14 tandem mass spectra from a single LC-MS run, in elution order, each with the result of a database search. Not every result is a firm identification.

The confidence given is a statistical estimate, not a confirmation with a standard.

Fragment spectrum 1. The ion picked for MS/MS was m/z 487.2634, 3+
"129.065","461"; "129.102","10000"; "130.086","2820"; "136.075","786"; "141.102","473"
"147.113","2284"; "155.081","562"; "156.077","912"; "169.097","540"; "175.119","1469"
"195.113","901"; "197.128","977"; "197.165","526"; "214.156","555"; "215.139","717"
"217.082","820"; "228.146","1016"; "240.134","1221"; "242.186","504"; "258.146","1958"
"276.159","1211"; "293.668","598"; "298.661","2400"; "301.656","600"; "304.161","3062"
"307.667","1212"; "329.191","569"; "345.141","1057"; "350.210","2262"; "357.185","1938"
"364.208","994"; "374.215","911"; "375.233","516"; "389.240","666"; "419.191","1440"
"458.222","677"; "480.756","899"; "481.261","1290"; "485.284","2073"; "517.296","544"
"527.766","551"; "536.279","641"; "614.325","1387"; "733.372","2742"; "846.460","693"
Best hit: RAEKELSEQIEK, very strong, 99%
Peak annotations: 147.11 y1, 276.16 y2, 389.24 y3, 517.30 y4, 733.37 y6, 846.46 y7, 228.15 b2, 357.19 b3, 485.28 b4, 614.33 b5, 307.67 b5(2+), 364.21 b6(2+), 536.28 b9(2+), 129.10 y1-H2O, 130.09 y1-NH3, 258.15 y2-H2O, 298.66 b5-H2O(2+), 527.77 b9-NH3(2+), 329.19 a3, 481.26 prec-H2O(3+), 217.08 int SE, 345.14 int SEQ, 458.22 int AEKE

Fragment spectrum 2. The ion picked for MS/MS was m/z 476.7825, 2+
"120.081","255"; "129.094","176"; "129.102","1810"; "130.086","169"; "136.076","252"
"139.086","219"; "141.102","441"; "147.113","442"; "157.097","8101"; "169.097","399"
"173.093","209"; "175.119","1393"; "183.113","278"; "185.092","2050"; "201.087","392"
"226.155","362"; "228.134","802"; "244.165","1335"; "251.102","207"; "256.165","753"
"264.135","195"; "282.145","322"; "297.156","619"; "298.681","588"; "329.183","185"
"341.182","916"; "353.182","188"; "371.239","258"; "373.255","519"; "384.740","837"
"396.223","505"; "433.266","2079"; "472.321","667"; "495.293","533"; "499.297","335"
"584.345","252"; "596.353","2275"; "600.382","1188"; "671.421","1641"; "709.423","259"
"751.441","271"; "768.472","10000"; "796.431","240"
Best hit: SPPAAAAVLR, very weak, 35%
Peak annotations: 175.12 y1, 600.38 y6, 671.42 y7, 768.47 y8, 384.74 y8(2+), 433.27 y9(2+), 185.09 b2, 282.15 b3, 353.18 b4, 751.44 y8-NH3, 264.14 b3-H2O, 157.10 a2, 141.10 int PA-CO, 169.10 int PA

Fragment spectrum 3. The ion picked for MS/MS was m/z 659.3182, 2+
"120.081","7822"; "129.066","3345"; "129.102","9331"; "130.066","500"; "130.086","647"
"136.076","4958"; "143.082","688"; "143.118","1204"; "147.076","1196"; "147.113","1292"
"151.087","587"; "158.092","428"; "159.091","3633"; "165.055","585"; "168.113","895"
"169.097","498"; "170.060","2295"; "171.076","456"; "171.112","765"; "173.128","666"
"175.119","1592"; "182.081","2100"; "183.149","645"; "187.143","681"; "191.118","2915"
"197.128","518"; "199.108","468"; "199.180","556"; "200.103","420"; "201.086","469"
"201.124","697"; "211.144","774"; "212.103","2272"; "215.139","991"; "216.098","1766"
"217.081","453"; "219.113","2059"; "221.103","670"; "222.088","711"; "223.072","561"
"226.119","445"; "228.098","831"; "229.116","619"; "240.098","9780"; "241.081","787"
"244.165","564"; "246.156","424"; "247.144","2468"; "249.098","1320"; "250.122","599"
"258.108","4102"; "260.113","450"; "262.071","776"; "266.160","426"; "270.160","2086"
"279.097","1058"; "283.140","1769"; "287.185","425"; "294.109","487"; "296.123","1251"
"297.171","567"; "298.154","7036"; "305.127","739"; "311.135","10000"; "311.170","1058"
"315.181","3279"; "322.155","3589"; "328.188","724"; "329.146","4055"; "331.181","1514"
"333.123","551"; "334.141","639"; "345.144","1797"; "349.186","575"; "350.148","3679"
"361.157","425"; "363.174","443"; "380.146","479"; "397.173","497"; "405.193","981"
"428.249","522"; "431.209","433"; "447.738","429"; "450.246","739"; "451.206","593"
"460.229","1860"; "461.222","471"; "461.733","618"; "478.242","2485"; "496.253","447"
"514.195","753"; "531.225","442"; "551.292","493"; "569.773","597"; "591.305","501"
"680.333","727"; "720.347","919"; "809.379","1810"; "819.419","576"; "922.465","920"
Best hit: no reliable match

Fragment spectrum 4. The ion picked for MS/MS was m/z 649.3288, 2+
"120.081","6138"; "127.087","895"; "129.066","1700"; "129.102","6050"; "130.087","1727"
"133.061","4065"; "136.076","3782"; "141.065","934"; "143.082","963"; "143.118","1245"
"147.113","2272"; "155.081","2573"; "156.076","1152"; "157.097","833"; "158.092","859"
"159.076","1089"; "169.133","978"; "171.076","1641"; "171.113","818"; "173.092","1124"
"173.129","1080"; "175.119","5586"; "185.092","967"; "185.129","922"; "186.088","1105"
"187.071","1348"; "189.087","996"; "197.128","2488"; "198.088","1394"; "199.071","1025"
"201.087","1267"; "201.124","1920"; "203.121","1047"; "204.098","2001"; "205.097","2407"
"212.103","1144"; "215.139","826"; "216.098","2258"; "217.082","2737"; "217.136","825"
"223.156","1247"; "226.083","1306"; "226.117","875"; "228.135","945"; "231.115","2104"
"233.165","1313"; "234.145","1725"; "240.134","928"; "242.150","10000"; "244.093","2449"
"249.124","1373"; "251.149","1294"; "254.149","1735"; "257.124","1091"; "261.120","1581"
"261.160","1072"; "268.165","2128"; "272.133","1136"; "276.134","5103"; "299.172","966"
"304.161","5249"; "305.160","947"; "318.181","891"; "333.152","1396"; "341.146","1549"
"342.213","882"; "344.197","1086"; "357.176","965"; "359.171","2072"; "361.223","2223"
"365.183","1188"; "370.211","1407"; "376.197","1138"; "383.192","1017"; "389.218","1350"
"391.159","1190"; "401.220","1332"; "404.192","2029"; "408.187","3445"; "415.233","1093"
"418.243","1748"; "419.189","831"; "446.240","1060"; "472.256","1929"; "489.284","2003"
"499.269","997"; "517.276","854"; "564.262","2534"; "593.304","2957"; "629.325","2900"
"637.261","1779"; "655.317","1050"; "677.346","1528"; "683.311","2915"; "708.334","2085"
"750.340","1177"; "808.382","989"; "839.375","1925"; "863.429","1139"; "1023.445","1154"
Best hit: not identified

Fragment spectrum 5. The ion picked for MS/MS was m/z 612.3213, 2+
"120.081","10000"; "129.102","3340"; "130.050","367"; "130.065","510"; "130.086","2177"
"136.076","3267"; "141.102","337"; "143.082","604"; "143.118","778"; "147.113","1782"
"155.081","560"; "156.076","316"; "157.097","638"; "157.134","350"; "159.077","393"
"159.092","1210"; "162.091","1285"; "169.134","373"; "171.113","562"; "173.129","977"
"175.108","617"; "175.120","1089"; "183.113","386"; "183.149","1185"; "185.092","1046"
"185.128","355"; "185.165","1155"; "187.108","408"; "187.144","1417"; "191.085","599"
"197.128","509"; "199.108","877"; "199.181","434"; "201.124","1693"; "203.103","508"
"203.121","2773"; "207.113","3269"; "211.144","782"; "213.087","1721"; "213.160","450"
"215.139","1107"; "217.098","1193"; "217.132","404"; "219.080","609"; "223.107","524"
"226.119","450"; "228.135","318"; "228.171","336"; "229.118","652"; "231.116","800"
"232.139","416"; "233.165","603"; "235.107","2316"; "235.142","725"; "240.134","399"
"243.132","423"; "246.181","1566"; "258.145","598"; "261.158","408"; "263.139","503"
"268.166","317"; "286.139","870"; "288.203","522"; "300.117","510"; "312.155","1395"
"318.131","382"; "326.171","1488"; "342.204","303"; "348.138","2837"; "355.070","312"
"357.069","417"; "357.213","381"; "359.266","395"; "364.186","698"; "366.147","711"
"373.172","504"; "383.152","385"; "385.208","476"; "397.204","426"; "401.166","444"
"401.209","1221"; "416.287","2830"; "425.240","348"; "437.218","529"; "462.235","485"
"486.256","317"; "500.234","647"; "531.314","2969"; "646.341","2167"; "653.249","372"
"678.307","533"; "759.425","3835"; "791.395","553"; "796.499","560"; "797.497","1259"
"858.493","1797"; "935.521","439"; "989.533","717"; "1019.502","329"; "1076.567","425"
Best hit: no reliable match

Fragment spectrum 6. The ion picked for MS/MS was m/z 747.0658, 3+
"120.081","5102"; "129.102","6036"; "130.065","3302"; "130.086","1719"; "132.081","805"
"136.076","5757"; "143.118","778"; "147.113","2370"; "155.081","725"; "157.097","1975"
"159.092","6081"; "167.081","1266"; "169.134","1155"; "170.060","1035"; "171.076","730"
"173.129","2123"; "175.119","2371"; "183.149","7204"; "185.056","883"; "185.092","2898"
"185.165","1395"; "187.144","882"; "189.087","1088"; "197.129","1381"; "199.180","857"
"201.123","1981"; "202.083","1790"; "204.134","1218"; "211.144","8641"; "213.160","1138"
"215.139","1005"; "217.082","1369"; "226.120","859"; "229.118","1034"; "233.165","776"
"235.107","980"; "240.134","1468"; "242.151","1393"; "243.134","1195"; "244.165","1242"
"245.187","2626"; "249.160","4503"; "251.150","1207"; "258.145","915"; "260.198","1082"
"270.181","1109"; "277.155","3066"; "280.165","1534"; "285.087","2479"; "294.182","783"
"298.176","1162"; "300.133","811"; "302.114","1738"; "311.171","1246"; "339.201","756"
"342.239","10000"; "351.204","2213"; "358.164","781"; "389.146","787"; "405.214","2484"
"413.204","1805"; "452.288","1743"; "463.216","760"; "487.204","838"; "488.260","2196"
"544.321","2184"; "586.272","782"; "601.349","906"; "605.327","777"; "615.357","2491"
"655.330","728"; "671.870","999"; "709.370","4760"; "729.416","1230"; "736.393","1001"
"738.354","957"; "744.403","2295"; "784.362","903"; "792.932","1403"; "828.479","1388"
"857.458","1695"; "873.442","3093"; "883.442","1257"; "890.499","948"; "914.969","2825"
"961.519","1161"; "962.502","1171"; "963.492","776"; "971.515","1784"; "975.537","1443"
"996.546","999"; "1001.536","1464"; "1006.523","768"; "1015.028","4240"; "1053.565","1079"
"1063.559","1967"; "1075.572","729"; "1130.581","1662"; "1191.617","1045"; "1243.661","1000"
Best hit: IPSLDELEVIEKEEAGSRPK, very strong, 99%
Peak annotations: 147.11 y1, 244.17 y2, 544.32 y5, 615.36 y6, 744.40 y7, 873.44 y8, 1001.54 y9, 1130.58 y10, 1243.66 y11, 671.87 y12(2+), 736.39 y13(2+), 792.93 y14(2+), 857.46 y15(2+), 914.97 y16(2+), 971.52 y17(2+), 1015.03 y18(2+), 1063.56 y19(2+), 709.37 y19(3+), 211.14 b2, 298.18 b3, 655.33 b6, 129.10 y1-H2O, 130.09 y1-NH3, 962.50 y17-H2O(2+), 280.17 b3-H2O, 183.15 a2, 270.18 a3, 358.16 int LDE, 413.20 int PSLD, 487.20 int DELE

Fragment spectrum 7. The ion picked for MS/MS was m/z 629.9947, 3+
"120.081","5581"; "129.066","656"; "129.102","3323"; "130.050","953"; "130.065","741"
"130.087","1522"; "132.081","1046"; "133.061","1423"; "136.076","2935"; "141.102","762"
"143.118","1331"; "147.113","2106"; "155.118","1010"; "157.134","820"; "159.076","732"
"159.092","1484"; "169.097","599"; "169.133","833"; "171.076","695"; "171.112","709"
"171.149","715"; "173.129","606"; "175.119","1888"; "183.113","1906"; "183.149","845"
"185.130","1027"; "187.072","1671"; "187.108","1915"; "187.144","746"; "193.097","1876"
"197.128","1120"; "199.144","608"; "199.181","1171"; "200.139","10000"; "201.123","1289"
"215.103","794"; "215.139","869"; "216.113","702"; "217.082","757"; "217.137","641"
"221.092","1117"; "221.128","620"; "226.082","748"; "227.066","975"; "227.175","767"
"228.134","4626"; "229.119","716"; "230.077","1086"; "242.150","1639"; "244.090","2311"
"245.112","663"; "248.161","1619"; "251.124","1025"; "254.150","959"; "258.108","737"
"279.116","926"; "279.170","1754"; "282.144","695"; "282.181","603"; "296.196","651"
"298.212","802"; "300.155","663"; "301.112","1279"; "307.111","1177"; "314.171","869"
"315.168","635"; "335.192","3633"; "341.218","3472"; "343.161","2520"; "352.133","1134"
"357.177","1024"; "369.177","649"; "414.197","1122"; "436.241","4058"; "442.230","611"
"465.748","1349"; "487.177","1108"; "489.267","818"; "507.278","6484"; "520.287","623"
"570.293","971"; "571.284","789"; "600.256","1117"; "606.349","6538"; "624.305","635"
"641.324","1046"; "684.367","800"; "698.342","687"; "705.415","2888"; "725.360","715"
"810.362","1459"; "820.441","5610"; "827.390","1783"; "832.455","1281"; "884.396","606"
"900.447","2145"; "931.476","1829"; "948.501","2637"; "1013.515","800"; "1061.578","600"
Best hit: NLINDAGEIQDVVATSTK, very strong, 99%
Peak annotations: 147.11 y1, 248.16 y2, 335.19 y3, 436.24 y4, 507.28 y5, 606.35 y6, 705.42 y7, 820.44 y8, 948.50 y9, 1061.58 y10, 228.13 b2, 341.22 b3, 570.29 b5, 641.32 b6, 698.34 b7, 827.39 b8, 129.10 y1-H2O, 130.09 y1-NH3, 489.27 y5-H2O, 931.48 y9-NH3, 465.75 y9-H2O(2+), 624.31 b6-NH3, 810.36 b8-NH3, 200.14 a2, 129.07 int AG, 143.12 int VA-CO, 159.08 int DA-CO, 171.11 int VA, 171.15 int VV-CO, 187.07 int DA, 187.11 int DV-CO, 199.14 int VV, 199.18 int LI-CO, 215.10 int DV, 227.18 int LI, 230.08 int ND, 242.15 int IQ, 258.11 int AGE, 282.14 int GEI-H2O, 300.16 int GEI, 301.11 int NDA, 314.17 int DVV, 343.16 int IND, 357.18 int IQD, 414.20 int INDA, 442.23 int QDVV

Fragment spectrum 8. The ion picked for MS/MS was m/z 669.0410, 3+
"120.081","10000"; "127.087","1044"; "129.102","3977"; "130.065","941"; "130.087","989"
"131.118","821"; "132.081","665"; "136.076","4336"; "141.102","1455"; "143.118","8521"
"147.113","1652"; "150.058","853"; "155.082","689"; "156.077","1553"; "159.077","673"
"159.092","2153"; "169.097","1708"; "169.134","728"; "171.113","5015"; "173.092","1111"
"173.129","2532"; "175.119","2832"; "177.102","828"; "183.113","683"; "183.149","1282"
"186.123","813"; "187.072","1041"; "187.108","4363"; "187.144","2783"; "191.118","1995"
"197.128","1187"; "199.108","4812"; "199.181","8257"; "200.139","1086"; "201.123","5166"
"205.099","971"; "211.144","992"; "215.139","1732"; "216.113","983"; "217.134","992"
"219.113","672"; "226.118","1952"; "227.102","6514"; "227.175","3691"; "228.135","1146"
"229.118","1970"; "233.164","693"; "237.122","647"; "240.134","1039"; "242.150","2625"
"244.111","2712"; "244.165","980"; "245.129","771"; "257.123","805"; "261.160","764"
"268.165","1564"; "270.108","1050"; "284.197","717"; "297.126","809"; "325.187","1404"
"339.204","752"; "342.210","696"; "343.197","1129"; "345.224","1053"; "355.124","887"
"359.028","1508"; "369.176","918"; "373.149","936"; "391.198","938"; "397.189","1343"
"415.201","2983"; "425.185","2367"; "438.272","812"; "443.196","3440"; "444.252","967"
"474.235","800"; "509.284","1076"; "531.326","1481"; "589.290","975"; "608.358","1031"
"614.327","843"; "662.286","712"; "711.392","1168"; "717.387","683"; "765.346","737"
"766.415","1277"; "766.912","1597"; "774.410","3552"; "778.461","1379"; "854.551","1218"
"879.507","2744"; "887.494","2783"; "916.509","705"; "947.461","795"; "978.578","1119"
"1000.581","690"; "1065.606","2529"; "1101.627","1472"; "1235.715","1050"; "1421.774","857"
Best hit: not identified

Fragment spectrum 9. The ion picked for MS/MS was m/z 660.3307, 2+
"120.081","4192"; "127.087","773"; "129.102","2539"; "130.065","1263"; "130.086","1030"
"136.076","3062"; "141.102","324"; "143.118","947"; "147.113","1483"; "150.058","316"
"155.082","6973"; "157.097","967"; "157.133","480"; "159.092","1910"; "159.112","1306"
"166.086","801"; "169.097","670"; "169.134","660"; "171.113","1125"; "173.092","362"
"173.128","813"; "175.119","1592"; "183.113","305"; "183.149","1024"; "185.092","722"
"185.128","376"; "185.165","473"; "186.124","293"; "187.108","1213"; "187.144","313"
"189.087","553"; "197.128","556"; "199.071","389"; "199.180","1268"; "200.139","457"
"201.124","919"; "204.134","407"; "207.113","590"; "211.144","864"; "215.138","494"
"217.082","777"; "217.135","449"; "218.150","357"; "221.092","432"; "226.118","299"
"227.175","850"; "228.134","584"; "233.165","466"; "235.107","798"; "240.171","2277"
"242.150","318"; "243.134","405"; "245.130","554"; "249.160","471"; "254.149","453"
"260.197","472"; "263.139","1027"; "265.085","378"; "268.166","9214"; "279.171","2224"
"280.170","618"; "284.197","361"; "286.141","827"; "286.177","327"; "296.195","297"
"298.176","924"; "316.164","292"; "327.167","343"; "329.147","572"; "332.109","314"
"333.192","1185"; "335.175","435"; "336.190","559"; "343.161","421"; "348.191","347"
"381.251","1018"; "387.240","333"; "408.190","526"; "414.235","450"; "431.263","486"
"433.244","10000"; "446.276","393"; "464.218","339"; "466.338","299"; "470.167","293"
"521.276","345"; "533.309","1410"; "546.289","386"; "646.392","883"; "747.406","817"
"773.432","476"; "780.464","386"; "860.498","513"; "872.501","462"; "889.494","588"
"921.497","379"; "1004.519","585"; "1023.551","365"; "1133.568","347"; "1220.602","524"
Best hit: VSEDGWISLWK, strong, 90%
Peak annotations: 147.11 y1, 333.19 y2, 446.28 y3, 533.31 y4, 646.39 y5, 889.49 y7, 1004.52 y8, 1133.57 y9, 1220.60 y10, 187.11 b2, 129.10 y1-H2O, 130.09 y1-NH3, 316.16 y2-NH3, 169.10 b2-H2O, 159.11 a2, 159.09 immonium W

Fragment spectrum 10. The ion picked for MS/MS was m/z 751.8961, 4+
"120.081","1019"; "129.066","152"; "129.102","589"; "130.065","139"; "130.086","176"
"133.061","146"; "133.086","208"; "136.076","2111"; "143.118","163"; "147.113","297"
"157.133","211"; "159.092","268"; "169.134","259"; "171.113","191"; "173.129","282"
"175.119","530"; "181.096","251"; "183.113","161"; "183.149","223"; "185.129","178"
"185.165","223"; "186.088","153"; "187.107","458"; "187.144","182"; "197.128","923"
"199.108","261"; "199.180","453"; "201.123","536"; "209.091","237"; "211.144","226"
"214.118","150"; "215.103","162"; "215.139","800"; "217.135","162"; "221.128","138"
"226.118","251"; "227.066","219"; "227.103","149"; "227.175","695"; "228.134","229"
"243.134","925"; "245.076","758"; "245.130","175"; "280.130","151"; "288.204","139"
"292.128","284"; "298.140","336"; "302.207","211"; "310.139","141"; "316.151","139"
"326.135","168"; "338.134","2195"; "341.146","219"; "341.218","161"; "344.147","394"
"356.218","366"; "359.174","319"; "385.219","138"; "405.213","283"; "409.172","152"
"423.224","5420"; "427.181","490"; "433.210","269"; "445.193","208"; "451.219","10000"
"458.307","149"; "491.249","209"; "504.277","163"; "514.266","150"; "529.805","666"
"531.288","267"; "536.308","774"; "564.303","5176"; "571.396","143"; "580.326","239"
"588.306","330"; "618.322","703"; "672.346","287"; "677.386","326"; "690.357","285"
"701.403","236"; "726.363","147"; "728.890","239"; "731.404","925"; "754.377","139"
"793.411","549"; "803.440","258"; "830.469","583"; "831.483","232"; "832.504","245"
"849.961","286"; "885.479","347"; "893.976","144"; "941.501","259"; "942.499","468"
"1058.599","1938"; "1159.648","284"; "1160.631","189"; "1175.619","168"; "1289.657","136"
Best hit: [Gln->pyro-Glu]-QKHPEKEIEQLIELANYQVLSQQQK, strong, 90%
Peak annotations: 147.11 y1, 531.29 y4, 618.32 y5, 731.40 y6, 830.47 y7, 672.35 b11(2+), 728.89 b12(2+), 793.41 b13(2+), 849.96 b14(2+), 885.48 b15(2+), 942.50 b16(2+), 129.10 y1-H2O, 130.09 y1-NH3, 385.22 y3-H2O, 514.27 y4-NH3, 941.50 y8-NH3, 1289.66 y11-NH3, 136.08 immonium Y

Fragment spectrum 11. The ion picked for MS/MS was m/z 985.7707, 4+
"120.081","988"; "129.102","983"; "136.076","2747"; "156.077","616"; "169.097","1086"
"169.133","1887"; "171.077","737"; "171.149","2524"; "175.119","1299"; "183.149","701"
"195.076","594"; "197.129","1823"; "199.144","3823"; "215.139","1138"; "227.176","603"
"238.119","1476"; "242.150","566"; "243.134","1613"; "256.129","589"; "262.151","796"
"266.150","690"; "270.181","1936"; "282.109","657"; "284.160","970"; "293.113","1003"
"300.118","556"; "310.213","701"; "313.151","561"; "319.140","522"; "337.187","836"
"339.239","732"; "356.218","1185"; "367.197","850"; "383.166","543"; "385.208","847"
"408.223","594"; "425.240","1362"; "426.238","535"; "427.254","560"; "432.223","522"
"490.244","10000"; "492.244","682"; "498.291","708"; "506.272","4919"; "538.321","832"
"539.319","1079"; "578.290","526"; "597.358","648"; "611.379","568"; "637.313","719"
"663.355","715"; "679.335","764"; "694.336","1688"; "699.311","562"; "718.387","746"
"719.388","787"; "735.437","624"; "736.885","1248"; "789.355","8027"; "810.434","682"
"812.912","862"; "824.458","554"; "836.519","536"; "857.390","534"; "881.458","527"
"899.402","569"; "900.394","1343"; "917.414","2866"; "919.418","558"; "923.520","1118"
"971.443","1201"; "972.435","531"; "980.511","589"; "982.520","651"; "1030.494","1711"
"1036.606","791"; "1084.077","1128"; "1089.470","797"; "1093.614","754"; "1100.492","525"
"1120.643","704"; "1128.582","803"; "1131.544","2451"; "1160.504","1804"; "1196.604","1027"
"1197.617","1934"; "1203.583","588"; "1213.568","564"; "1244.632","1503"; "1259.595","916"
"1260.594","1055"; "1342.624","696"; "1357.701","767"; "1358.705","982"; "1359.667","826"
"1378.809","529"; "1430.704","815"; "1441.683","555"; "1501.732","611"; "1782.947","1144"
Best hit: VVAPLKLDQESYETSIPVSTPAGSLLLTIQPSDPMSR, strong, 90%
Peak annotations: 175.12 y1, 262.15 y2, 490.24 y4, 789.36 y7, 917.41 y8, 1030.49 y9, 1131.54 y10, 1244.63 y11, 1357.70 y12, 1782.95 y17, 1084.08 y21(2+), 199.14 b2, 270.18 b3, 836.52 b8, 1093.61 b10, 736.89 b13(2+), 899.40 y8-H2O, 900.39 y8-NH3, 663.36 b12-H2O(2+), 171.15 a2, 169.10 int AP, 169.13 int PV-CO, 197.13 int PV, 215.14 int LT, 227.18 int LL, 242.15 int IQ, 266.15 int PVS-H2O, 282.11 int PSD-H2O, 284.16 int PVS, 293.11 int YE, 300.12 int PSD, 310.21 int IPV, 313.15 int QPS, 339.24 int PLK, 385.21 int PVST, 539.32 int PAGSLL, 136.08 immonium Y, 1358.71 y12 isotope

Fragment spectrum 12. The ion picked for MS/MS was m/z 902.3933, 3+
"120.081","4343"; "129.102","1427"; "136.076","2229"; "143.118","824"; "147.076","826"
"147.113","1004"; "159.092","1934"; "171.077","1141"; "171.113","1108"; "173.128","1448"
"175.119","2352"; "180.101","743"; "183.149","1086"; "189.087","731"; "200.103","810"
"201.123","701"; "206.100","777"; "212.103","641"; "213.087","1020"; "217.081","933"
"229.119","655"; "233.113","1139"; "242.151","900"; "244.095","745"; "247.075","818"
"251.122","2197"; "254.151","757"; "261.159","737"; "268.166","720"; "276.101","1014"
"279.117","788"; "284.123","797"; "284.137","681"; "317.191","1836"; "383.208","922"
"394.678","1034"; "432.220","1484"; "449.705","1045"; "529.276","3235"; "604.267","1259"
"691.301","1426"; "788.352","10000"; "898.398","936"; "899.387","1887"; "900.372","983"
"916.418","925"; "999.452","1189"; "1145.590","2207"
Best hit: MFTSGIDLMDMASELM[Oxidation]QPSGDDAAR, very weak, 35% / MFTSGIDLMDM[Oxidation]ASELMQPSGDDAAR, very weak, 25% / MFTSGIDLM[Oxidation]DMASELMQPSGDDAAR, very weak, 25%
The peaks do not settle the modification site.
Peak annotations, taking the likeliest candidate: 175.12 y1, 317.19 y3, 432.22 y4, 604.27 y6, 691.30 y7, 788.35 y8, 394.68 y8(2+), 916.42 y9, 279.12 b2, 898.40 y9-H2O, 899.39 y9-NH3, 449.71 y9-H2O(2+), 999.45 y10-CH4SO, 251.12 a2, 143.12 int GI-CO, 171.08 int TS-H2O, 171.11 int GI, 189.09 int TS, 201.12 int ID-CO, 217.08 int SE, 229.12 int ID, 247.08 int MD, 276.10 int M[Oxidation]Q, 120.08 immonium F

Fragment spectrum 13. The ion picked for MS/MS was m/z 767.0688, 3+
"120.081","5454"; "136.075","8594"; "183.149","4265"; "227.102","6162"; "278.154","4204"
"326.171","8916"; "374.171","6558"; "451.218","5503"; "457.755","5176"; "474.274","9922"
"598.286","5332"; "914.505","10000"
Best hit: [Gln->pyro-Glu]-QLPEFVPLDYSIPTEIPVMK, strong, 90%
Peak annotations: 278.15 y2, 474.27 y4, 914.51 y8, 457.76 y8(2+), 451.22 b4, 598.29 b5, 227.10 int PE, 326.17 int PLD, 374.17 int PEF, 120.08 immonium F, 136.08 immonium Y

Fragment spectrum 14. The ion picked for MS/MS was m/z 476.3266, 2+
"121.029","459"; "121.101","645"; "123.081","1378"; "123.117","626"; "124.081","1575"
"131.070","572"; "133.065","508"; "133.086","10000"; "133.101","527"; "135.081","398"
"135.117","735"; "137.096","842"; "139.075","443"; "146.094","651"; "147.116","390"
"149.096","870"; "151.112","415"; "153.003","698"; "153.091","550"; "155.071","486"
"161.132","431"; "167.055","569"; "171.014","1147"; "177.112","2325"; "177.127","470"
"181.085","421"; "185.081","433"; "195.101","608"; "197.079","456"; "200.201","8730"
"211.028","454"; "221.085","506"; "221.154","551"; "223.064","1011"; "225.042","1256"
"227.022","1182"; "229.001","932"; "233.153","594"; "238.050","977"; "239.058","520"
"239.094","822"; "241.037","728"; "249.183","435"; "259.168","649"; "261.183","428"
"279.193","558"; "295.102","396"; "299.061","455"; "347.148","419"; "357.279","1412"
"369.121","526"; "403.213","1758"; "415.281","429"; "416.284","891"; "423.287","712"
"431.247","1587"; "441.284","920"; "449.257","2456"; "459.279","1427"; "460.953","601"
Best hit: unknown

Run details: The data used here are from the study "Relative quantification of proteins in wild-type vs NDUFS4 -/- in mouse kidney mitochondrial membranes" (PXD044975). Species of origin: Mus musculus. Digestion enzyme: trypsin. MS instrument: Q Exactive HF | fragmentation: HCD.